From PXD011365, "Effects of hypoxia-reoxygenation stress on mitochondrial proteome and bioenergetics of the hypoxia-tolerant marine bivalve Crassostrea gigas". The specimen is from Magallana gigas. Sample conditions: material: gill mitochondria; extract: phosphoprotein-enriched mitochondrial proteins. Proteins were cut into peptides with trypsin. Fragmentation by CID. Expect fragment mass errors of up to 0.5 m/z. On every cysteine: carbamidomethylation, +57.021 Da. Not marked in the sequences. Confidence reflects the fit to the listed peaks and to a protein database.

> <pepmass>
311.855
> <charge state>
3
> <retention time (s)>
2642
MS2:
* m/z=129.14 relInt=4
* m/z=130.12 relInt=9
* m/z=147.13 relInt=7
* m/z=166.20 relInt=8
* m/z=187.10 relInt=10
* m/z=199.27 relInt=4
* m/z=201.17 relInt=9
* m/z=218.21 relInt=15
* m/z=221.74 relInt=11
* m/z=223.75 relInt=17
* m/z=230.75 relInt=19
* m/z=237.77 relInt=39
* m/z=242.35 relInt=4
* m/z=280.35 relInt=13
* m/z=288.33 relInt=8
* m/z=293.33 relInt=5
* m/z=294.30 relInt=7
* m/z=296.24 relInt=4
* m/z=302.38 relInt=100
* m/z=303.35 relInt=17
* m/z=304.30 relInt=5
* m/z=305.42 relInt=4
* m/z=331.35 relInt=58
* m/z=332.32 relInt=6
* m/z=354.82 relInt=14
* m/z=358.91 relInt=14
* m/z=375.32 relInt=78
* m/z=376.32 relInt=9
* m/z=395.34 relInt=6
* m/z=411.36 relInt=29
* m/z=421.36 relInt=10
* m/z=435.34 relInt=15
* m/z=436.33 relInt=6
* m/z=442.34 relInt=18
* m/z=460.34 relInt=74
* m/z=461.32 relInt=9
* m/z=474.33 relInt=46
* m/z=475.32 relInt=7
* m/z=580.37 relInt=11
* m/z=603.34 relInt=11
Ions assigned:
y1+ +K: 147.13
y2+ +A: 218.21
y3+ +L: 331.35
y3++: 166.20
y4+ +E: 460.34
y4++: 230.75
y5++ +V: 280.35
b3+ +RFA: 375.32
b4+ +V: 474.33
b4++: 237.77
b5+ +E: 603.34
b5++: 302.38
b6++ +L: 358.91
y1-NH3+: 130.12
y2-NH3+: 201.17
y4-H2O+: 442.34
y4-H2O++: 221.74
b5-H2O++: 293.33
b3+ M+1: 376.32
y4+ M+1: 461.32
b4+ M+1: 475.32
Peptide call: RFAVELAK - 99%
Share of listed intensity explained: 76%; Bonds covered: 5 of 7; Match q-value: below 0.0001; Precursor neutral mass: 932.543 Da; Stretches of unproven order: R1-A3